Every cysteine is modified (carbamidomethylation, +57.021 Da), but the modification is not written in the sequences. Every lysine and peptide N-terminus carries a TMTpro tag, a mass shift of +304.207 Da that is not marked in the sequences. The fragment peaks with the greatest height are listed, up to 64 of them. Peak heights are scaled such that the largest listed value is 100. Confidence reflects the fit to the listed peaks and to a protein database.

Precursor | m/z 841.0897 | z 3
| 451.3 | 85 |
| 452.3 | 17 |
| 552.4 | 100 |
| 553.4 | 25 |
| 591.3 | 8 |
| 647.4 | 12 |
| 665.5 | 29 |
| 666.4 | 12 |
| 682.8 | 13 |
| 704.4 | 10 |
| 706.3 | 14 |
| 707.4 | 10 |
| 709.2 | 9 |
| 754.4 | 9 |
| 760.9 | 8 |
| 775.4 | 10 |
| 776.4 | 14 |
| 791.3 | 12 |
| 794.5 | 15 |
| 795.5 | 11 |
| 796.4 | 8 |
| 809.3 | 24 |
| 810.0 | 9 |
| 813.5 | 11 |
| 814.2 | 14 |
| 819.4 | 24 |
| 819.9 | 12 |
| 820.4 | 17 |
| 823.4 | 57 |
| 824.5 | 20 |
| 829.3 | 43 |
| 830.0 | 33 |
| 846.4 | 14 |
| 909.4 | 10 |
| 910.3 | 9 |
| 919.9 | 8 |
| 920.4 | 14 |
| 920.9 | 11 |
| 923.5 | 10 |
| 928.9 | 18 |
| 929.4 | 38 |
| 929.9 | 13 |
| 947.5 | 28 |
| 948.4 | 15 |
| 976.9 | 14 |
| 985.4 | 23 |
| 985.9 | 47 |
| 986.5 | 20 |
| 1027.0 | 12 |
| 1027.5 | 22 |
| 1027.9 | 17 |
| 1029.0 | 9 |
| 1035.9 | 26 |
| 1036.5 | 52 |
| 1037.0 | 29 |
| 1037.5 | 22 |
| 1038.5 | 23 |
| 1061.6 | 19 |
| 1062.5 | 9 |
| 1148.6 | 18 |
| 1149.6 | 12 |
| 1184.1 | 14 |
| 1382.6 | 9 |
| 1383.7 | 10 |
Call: NATDLQNSSM[+15.9949]SEEELTK
Estimated confidence: 99%
Modified residues: oxidation on M10 | Formula: C91[13C]14H175N23[15N]4O41S | Theoretical neutral mass: 2520.2511 Da | Precursor mass error: -1.5 ppm | Explained intensity: 49% | Bond coverage: 12 of 16 | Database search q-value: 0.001 | Source protein: Peroxisomal biogenesis factor 19 (PEX19, P40855) | Species: Homo sapiens | Measured neutral mass: 2520.247 Da | Stretches of unproven order: N1-T3, S9-M10, S11-E12
Fragment annotation: y1 451.3; y1 iso1 452.3; y2 552.4; y2 iso1 553.4; b3 591.3; y3-H2O 647.4; y3 665.5; y3 iso1 666.4; b10-H2O++ 682.8; b4 706.3; y4 794.5; b5 819.4; b14-H2O++ 919.9; y5 923.5; b14++ 929.4; b6 947.5; b6 iso1 948.4; b15++ 985.9; b16-H2O++ 1027.0; b16++ 1036.5; b7 1061.6; b7 iso1 1062.5; b8 1148.6; b8 iso1 1149.6; b10 1382.6

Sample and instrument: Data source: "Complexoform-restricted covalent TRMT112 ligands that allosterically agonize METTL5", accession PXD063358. Organism of origin: Homo sapiens. Sample details: strain: Ramos; material: cells; extract: streptavidin enrichment of probe-labelled proteins (protein-directed ABPP); method: TMT multiplex, MS3, Orbitrap; multiplexed conditions: DMSO or competitors FWG-1A, FWG-1B, FWG-2A, FWG-2B (50 µM, 3 h) followed by alkyne probes FWG-3A, FWG-3B, FWG-4A, FWG-4B (10 µM, 1 h); fraction: 04. The digest was prepared with trypsin. Fragmentation: CID. MS2 resolution: low (0.5 m/z tolerance).